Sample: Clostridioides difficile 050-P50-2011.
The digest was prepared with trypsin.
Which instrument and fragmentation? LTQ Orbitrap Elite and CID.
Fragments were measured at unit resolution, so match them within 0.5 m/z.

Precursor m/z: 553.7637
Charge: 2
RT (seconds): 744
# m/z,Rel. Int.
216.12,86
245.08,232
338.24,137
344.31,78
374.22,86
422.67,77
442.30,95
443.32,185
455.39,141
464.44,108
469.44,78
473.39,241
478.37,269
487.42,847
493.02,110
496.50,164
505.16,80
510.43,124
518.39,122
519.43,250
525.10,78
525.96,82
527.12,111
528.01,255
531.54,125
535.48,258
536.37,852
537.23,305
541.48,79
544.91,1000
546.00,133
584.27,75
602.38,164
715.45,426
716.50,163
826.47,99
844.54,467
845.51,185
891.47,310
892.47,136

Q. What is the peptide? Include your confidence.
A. SKKEEIEED
Probability: 0.99

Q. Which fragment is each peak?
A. b2 at 216.12, y2-H2O at 245.08, b3 at 344.31, y3-H2O at 374.22, b4-H2O at 455.39, b4 at 473.39, b8^2+ at 487.42, y4 at 505.16, y8^2+ at 510.43, precursor-H2O^2+ at 544.91, b5-H2O at 584.27, b5 at 602.38, b6 at 715.45, b6 isotope at 716.50, b7-H2O at 826.47, b7 at 844.54, b7 isotope at 845.51, y7 at 891.47, y7 isotope at 892.47

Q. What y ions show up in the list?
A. y4, y7 and y8.